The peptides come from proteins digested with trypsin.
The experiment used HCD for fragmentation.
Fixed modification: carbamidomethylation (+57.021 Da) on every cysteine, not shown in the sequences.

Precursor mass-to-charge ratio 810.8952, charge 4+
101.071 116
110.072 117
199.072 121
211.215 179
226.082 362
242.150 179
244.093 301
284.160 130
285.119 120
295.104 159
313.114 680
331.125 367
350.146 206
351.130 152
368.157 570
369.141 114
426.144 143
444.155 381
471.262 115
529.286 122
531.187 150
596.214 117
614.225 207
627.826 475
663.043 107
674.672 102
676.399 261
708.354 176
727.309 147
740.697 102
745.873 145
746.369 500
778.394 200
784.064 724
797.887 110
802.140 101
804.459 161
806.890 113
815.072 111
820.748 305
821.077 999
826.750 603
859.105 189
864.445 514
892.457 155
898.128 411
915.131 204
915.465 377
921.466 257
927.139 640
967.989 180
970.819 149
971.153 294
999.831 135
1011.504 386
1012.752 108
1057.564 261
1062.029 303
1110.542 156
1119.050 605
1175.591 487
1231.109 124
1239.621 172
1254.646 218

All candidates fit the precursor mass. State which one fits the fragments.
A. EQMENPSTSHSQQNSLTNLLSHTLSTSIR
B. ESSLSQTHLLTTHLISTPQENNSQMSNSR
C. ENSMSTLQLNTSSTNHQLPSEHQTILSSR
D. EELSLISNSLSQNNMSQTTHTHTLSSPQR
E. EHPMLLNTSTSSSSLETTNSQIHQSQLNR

ENSMSTLQLNTSSTNHQLPSEHQTILSSR, candidate C. Matches among the b and y ions: 1 for A, 0 for B, 23 for C, 0 for D and 0 for E.

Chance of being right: 99%
Peak assignments: 676.399 is y6, 804.459 is y7, 471.262 is y8++, 1254.646 is y11, 627.826 is y11++, 967.989 is y17++, 1011.504 is y18++, 674.672 is y18+++, 1062.029 is y19++, 708.354 is y19+++, 1119.050 is y20++, 746.369 is y20+++, 1175.591 is y21++, 784.064 is y21+++, 1239.621 is y22++, 826.750 is y22+++, 864.445 is y23+++, 898.128 is y24+++, 927.139 is y25+++, 970.819 is y26+++, 999.831 is y27+++, 244.093 is b2, 331.125 is b3, 915.465 is y16-H2O++, 1110.542 is y20-NH3++, 1231.109 is y22-NH3++, 226.082 is b2-H2O, 313.114 is b3-H2O, 444.155 is b4-H2O, 531.187 is b5-H2O, 242.150 is internal LQ, 101.071 is imm(Q), 110.072 is imm(H), 971.153 is y26+++ isotope